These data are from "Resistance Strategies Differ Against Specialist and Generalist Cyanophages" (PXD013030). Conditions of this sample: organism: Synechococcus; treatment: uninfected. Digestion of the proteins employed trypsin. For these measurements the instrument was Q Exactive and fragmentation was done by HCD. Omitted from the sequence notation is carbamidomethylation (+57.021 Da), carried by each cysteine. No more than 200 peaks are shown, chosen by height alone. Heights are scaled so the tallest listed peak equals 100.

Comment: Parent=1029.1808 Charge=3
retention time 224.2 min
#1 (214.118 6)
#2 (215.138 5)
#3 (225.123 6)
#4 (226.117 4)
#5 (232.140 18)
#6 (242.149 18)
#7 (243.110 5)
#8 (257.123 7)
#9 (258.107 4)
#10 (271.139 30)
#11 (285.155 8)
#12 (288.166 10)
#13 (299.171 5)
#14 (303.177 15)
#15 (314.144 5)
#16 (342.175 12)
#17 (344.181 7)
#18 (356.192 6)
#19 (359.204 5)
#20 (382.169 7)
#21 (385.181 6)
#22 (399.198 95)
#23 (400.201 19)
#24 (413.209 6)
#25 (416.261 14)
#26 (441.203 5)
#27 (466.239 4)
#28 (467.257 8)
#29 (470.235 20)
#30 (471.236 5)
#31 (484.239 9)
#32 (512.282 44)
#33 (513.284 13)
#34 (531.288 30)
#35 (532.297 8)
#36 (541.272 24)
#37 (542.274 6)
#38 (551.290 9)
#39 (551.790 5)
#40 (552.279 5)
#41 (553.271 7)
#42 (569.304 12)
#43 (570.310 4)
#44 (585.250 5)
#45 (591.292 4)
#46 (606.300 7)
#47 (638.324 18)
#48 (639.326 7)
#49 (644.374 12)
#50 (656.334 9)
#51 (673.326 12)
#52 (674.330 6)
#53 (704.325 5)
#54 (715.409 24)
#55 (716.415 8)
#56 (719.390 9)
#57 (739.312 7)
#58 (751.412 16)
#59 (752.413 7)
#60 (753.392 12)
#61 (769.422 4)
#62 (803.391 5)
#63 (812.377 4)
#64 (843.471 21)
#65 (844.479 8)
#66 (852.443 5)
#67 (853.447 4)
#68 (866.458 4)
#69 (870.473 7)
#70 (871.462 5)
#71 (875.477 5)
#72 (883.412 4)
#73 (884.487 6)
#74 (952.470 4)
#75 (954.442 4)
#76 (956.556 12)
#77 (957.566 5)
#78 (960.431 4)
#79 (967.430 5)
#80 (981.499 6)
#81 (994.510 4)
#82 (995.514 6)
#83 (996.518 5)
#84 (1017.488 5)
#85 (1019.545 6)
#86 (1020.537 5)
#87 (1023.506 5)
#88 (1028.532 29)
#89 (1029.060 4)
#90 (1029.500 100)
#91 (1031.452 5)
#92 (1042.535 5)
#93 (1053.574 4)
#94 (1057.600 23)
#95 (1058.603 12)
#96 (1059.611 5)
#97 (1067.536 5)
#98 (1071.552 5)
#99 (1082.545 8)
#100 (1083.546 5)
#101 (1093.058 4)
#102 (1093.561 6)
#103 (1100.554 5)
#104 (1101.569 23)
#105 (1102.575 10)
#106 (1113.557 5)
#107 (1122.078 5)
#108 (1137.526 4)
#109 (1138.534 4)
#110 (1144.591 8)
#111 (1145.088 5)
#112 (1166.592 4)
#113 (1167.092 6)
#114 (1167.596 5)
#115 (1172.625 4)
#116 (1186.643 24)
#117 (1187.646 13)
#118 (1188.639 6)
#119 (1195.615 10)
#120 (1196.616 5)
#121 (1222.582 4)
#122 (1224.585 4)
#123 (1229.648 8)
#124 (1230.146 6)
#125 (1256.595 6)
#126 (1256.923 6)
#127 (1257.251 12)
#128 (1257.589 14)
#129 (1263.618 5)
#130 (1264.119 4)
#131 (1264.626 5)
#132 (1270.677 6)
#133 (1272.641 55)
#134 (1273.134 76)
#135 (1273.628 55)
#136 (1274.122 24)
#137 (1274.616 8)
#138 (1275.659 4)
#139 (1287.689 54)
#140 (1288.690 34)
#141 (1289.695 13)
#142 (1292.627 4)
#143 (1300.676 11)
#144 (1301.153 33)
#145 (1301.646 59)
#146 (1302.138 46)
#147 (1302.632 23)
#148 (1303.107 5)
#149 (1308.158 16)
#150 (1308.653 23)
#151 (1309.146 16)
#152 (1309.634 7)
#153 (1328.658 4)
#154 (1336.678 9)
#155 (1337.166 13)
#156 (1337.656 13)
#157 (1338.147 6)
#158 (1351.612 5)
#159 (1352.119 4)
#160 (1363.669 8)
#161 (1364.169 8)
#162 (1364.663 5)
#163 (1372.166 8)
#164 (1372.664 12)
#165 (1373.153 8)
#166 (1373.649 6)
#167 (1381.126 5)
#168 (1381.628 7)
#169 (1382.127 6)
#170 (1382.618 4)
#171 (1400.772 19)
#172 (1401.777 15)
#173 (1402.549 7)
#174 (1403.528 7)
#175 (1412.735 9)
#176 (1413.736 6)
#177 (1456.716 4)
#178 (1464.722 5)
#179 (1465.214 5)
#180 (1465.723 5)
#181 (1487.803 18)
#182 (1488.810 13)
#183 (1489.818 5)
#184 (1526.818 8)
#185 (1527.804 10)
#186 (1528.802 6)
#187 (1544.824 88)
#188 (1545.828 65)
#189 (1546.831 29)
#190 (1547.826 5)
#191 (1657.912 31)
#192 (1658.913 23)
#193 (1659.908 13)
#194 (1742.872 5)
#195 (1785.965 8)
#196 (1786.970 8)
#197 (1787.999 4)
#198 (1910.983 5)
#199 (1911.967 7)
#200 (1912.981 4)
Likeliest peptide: no confident match